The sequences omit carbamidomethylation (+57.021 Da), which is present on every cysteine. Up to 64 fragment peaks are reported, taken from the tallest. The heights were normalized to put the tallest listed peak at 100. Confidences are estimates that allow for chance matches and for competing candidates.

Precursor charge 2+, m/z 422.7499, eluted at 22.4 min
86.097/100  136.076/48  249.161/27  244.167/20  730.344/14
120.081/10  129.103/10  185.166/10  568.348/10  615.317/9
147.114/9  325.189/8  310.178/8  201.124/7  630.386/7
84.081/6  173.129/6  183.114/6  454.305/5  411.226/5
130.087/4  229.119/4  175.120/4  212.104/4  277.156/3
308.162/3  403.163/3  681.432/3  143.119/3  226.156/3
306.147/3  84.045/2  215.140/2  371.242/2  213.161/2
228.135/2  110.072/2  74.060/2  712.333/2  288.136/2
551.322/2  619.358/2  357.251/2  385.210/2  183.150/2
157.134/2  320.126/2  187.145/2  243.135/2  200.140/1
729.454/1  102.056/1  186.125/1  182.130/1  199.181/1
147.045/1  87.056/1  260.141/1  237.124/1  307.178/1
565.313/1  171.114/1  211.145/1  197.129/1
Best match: YINPLPK
How sure: 99%
Precursor error: -0.2 ppm; Share of listed intensity explained: 65%; Cleavages seen: 6 of 6
Fragment assignments:
86.097: imm. L/I
136.076: imm. Y
249.161: a2
244.167: y2
129.103: y1-H2O
568.348: y5
147.114: y1
325.189: int. INP
84.081: imm. K-NH3
454.305: y4
130.087: y1-NH3
212.104: int. NP
277.156: b2
681.432: y6
226.156: y2-H2O
228.135: int. IN
551.322: y5-NH3
357.251: y3
183.150: int. PL-CO
200.140: int. IN-CO
87.056: imm. N
211.145: int. PL

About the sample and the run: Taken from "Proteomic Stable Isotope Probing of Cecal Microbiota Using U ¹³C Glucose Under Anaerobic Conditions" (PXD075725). Sample conditions: organism: mouse cecal microbiota; treatment: 100% U-13C glucose labelling; medium: deoxygenated M9 medium with 0.3 g/L sodium thioglycolate; setting: anaerobic incubation. Proteolytic enzyme: trypsin. Instrument used: Orbitrap Fusion Lumos. Fragmentation used: HCD.